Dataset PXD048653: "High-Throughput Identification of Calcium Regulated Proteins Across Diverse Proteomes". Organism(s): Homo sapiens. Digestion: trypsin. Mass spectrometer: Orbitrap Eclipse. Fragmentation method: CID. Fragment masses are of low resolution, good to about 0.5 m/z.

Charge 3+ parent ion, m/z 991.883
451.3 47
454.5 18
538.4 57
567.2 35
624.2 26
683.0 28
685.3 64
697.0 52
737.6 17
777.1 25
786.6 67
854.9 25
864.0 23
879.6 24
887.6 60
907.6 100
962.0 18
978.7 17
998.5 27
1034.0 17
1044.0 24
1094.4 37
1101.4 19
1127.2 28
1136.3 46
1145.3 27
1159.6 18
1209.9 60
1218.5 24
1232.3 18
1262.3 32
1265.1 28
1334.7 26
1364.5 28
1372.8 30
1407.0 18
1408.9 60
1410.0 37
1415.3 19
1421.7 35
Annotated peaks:
b3 or b11(2+) 907.6
y4 786.6
y3 685.3
y5 887.6
y2 538.4
b7(2+) 697.0
y1 451.3
b15-H2O(2+) 1136.3
b14(2+) 1094.4
b5(2+) 567.2
y10 1421.7
b17(2+) 1262.3
b15(2+) 1145.3
y9 1334.7
y8(2+) 624.2
b8(2+) 777.1
b10-H2O(2+) 854.9
b16(2+) 1218.5
a3 879.6
b13(2+) 1044.0
b10(2+) 864.0
b3(2+) 454.5
y15(2+) 1034.0
b12-H2O(2+) 978.7
b1 737.6
Possible sequences:
  [TMTpro]-K[TMTpro]GLPQLFC[Carbamidomethyl]SSSC[Carbamidomethyl]LTTFSK[TMTpro] (0.99)
Modifications: a TMTpro tag on the N-terminus, a TMTpro tag on K1, carbamidomethylation on C8, carbamidomethylation on C12 and a TMTpro tag on K18
Formula: C114[13C]21H220N26[15N]6O37S2
Monoisotopic mass: 2972.6285 Da
Matched intensity: 68%
Bond coverage: 12 of 17
Protein match: Zinc finger MYM-type protein 3 (ZMYM3, Q14202)
Protein positions: 328-345
Protein's organism: Homo sapiens
Observed mass: 2972.627 Da
Order taken from the database: G2-L3, P4-Q5, L6-F7, S11-L13